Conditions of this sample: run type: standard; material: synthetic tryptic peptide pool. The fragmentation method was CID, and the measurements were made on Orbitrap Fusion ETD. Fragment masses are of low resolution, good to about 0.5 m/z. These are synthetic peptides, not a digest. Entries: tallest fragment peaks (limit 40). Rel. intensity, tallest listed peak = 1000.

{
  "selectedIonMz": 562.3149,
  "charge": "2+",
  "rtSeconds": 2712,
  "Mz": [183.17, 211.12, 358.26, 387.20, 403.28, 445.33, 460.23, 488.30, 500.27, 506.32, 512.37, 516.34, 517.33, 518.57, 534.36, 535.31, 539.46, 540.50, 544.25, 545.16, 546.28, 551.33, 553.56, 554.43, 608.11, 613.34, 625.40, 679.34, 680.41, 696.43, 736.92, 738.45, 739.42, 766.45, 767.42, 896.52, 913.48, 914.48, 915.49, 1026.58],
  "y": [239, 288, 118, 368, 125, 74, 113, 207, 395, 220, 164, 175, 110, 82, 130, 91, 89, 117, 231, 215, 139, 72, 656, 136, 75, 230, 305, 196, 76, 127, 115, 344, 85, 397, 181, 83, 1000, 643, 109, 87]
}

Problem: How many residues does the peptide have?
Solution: Residue count: 9.

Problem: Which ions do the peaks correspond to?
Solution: 403.28 [y3]; 516.34 [y4]; 679.34 [y5]; 766.45 [y6]; 913.48 [y7]; 1026.58 [y8]; 211.12 [b2]; 358.26 [b3]; 445.33 [b4]; 896.52 [y7-NH3]; 183.17 [a2]; 553.56 [parent-H2O++]; 680.41 [y5 isotope]; 767.42 [y6 isotope]; 914.48 [y7 isotope]

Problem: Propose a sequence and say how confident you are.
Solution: PLFSYIVER [0.99]